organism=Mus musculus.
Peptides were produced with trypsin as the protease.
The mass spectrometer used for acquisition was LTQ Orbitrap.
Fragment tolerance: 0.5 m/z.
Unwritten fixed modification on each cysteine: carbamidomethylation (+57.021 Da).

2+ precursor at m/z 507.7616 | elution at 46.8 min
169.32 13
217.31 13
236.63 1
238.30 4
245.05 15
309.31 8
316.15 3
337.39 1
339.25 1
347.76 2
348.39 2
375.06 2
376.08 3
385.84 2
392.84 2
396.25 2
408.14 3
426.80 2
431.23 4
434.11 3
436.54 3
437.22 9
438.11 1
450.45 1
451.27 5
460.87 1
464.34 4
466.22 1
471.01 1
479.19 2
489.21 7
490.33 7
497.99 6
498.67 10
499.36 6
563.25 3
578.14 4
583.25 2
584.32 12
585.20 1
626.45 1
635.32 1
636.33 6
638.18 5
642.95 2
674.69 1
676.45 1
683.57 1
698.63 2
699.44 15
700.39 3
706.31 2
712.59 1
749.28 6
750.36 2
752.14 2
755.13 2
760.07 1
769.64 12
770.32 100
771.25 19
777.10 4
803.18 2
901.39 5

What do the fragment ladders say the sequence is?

Converting the precursor at m/z 507.7616 (2+) to neutral mass gives 1013.509 Da.

y ions: C-terminus first, starting mass water plus a proton (19.018):
y 238.30: +219.28 = residues left unassigned
y 309.31: +71.01 = A
y 437.22: +127.91 = K/Q
y 584.32: +147.10 = F
y 699.44: +115.12 = D
y 770.32: +70.88 = A
y 901.39: +131.07 = M
Gap from the last y ion to MH+: 113.13 = L/I

From the N-terminus, the b series, with one proton (1.007) as its origin:
b2 245.05: +244.04 = a gap consistent with D + E, or F + P, or L/I + M, or M(+15.99) + P
b3 316.15: +71.10 = A
b4 431.23: +115.08 = D
b5 578.14: +146.91 = F

Together the steps give LMADF(K/Q)A(219.28 Da), with each open stretch written as its mass. L is written for L/I.

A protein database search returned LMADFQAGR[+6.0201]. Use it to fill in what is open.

Gap 219.28 -> GR[+6.0201] (219.143)
Total: 1013.506 Da calculated, 1013.509 Da from the precursor.

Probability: 99%
Peak annotations:
238.30,y2
309.31,y3
437.22,y4
584.32,y5
699.44,y6
770.32,y7
385.84,y7 2+
901.39,y8
451.27,y8 2+
245.05,b2
316.15,b3
431.23,b4
578.14,b5
217.31,a2
498.67,p-H2O 2+
438.11,y4 M+1
585.20,y5 M+1
700.39,y6 M+1
771.25,y7 M+1